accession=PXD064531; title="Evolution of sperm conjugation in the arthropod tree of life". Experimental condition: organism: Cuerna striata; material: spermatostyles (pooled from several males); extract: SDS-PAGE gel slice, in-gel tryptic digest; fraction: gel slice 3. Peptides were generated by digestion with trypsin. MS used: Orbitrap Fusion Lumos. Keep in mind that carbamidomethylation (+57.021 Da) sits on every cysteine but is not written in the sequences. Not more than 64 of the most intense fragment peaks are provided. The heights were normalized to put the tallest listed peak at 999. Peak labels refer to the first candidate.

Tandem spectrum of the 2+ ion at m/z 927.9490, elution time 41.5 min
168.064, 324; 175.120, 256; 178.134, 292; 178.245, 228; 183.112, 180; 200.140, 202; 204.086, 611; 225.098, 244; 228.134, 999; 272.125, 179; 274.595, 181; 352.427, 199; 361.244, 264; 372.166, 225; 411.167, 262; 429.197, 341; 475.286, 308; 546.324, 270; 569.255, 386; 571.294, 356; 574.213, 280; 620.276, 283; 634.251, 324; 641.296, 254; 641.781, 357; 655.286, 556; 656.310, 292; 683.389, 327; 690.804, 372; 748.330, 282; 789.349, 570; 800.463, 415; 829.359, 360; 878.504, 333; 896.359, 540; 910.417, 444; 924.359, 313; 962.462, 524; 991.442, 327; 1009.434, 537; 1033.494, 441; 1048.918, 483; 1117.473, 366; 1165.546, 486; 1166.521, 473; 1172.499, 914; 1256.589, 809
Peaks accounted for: [(361.244, "y3 +TIK"), (475.286, "y4 +N"), (546.324, "y5 +A"), (683.389, "y6 +H"), (1256.589, "y11"), (228.134, "b2 +LN"), (656.310, "b6"), (1009.434, "b9 +SHE"), (1172.499, "b10 +Y"), (655.286, "b11 2+ +H"), (690.804, "b12 2+ +A"), (991.442, "b9-H2O"), (789.349, "b14-H2O 2+"), (200.140, "a2"), (372.166, "FSH internal")]
Best hit: LNFSHGSHEYHANTIK
P(correct): 99%
Intensity explained: 39%
Backbone bonds with an ion: 8 of 15
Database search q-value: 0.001
Source protein: Pyruvate kinase (g.25095, A0A1B6G1K6)
Order taken from the database: L1-N2, F3-H5, S7-E9, T14-K16